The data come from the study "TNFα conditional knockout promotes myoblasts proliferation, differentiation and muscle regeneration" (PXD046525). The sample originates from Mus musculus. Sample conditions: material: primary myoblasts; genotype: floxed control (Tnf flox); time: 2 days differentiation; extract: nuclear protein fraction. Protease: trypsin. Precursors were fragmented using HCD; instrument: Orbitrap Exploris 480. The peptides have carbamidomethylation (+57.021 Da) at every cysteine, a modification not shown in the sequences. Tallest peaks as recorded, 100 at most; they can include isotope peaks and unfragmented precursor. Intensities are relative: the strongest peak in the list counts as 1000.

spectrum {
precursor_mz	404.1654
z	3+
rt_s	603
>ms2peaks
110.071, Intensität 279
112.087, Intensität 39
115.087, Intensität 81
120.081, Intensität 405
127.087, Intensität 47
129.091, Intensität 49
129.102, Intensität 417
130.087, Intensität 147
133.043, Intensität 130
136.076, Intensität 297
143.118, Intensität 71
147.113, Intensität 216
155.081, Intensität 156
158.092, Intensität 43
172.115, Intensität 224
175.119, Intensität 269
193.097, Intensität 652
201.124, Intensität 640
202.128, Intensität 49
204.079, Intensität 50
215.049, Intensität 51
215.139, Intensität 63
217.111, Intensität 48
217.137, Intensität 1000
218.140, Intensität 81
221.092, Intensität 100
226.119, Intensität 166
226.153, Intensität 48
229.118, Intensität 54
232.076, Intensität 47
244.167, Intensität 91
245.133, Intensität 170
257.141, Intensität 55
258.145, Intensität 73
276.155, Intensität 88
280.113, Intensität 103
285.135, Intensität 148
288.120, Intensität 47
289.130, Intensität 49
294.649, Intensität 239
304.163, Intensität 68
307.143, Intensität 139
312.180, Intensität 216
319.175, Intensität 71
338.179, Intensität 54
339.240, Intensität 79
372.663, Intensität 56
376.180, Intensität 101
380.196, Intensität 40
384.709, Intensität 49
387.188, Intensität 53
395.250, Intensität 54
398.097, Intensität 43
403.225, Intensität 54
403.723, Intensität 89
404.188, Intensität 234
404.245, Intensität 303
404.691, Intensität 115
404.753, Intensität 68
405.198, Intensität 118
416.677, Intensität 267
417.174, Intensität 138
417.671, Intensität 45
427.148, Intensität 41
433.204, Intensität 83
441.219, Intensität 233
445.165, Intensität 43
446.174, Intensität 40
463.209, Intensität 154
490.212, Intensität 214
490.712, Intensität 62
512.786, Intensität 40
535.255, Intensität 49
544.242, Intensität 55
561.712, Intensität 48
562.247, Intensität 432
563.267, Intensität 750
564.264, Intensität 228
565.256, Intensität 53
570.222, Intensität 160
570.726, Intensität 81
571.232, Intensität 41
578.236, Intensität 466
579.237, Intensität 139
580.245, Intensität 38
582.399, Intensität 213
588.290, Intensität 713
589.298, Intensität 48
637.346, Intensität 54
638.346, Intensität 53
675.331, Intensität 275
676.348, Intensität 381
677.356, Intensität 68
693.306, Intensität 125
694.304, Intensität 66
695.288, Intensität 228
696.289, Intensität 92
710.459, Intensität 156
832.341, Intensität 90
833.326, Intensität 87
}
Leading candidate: ACFHCEVCK (prob. 99%)
Mods: only the fixed ones; Molecular formula: C49H75N15O15S3; Explained intensity: 20%; Bond coverage: 7 of 8; Protein: Nebulin-related-anchoring protein (Nrap, Q80XB4); Taxon: Mus musculus
Matched peaks: [(147.113, "y1"), (307.143, "y2"), (535.255, "y4"), (695.288, "y5"), (832.341, "y6"), (416.677, "y6++"), (490.212, "y7++"), (570.222, "y8++"), (232.076, "b2"), (129.102, "y1-H2O"), (130.087, "y1-NH3"), (561.712, "y8-NH3++"), (204.079, "a2"), (110.071, "Imm-H"), (120.081, "Imm-F"), (133.043, "Imm-C(cam)"), (490.712, "y7++ iso1"), (570.726, "y8++ iso1"), (571.232, "y8++ iso2"), (696.289, "y5 iso1")]